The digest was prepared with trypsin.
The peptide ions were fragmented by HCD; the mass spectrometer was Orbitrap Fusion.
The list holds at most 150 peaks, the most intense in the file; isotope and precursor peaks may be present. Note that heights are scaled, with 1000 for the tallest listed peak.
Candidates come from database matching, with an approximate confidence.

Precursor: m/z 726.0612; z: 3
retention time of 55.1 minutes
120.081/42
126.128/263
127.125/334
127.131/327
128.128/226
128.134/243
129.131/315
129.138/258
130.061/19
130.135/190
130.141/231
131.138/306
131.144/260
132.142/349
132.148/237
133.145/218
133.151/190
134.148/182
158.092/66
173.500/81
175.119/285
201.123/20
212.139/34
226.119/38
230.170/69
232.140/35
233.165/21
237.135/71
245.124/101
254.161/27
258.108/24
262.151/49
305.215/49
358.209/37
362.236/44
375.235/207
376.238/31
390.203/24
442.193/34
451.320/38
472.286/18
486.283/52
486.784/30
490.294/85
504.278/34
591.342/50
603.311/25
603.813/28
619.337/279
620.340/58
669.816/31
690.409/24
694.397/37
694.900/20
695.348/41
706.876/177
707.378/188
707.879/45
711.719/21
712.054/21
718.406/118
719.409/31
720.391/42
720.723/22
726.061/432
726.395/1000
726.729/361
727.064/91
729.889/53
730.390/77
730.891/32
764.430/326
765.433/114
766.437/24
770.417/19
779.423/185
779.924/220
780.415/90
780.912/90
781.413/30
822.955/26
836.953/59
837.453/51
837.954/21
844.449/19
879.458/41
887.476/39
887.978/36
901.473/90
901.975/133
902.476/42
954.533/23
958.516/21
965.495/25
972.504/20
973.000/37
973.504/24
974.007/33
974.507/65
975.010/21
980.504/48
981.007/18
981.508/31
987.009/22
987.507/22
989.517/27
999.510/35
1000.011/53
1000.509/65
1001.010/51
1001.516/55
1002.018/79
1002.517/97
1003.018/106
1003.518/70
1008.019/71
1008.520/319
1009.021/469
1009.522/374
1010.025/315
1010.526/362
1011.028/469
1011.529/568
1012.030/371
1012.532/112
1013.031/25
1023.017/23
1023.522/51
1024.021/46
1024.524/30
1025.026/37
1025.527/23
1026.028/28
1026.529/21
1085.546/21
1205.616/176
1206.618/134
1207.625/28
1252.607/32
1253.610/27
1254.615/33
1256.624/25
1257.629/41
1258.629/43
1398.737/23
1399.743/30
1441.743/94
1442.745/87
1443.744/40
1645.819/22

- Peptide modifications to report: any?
  Yes. Mods: a TMTpro tag on the N-terminus.

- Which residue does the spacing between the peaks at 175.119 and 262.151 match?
  A difference of 87.032 is observed; it matches serine (S), residue mass 87.032.

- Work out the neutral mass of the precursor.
  Using (m/z − 1.00728) × 3, the mass is 2175.162 Da.

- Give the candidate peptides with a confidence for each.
  (tmtpro)-GQEVPRPQTDFLELSR
Estimated confidence: near certain

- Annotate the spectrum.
  * 175.119 = y1
* 262.151 = y2
* 375.235 = y3
* 504.278 = y4
* 764.430 = y6
* 879.458 = y7
* 980.504 = y8
* 1205.616 = y10
* 603.311 = y10 2+
* 729.889 = y12 2+
* 779.423 = y13 2+
* 362.236 = b1
* 490.294 = b2
* 619.337 = b3
* 718.406 = b4
* 486.283 = b6 2+
* 706.876 = b10 2+
* 780.415 = b11 2+
* 836.953 = b12 2+
* 901.473 = b13 2+
* 158.092 = y1-NH3
* 245.124 = y2-NH3
* 358.209 = y3-NH3
* 1441.743 = y12-NH3
* 770.417 = y13-H2O 2+
* 472.286 = b2-H2O
* 954.533 = b6-NH3
* 591.342 = a3
* 690.409 = a4
* 720.391 = parent-NH3 3+
* 726.061 = parent 3+
* 201.123 = int. LS
* 226.119 = int. PQ
* 254.161 = int. PR
* 258.108 = int. QE
* 390.203 = int. FLE
* 442.193 = int. PQTD
* 695.348 = int. PRPQTD
* 120.081 = immonium F
* 305.215 = tag ion
* 126.128 = tag reporter
* 127.125 = tag reporter
* 127.131 = tag reporter
* 128.128 = tag reporter
* 128.134 = tag reporter
* 129.131 = tag reporter
* 129.138 = tag reporter
* 130.135 = tag reporter
* 130.141 = tag reporter
* 131.138 = tag reporter
* 131.144 = tag reporter
* 132.142 = tag reporter
* 132.148 = tag reporter
* 133.145 = tag reporter
* 133.151 = tag reporter
* 134.148 = tag reporter
* 376.238 = y3 iso1
* 486.784 = b6 2+ iso1
* 603.813 = y10 2+ iso1
* 620.340 = b3 iso1
* 707.378 = b10 2+ iso1
* 707.879 = b10 2+ iso2
* 719.409 = b4 iso1
* 720.723 = parent-NH3 3+ iso1
* 726.395 = parent 3+ iso1
* 726.729 = parent 3+ iso2
* 727.064 = parent 3+ iso3
* 730.390 = y12 2+ iso1
* 730.891 = y12 2+ iso2
* 765.433 = y6 iso1
* 766.437 = y6 iso2
* 779.924 = y13 2+ iso1
* 780.912 = b11 2+ iso1
* 781.413 = b11 2+ iso2
* 837.453 = b12 2+ iso1
* 837.954 = b12 2+ iso2
* 901.975 = b13 2+ iso1
* 902.476 = b13 2+ iso2
* 981.508 = y8 iso1
* 1206.618 = y10 iso1
* 1207.625 = y10 iso2
* 1442.745 = y12-NH3 iso1
* 1443.744 = y12-NH3 iso2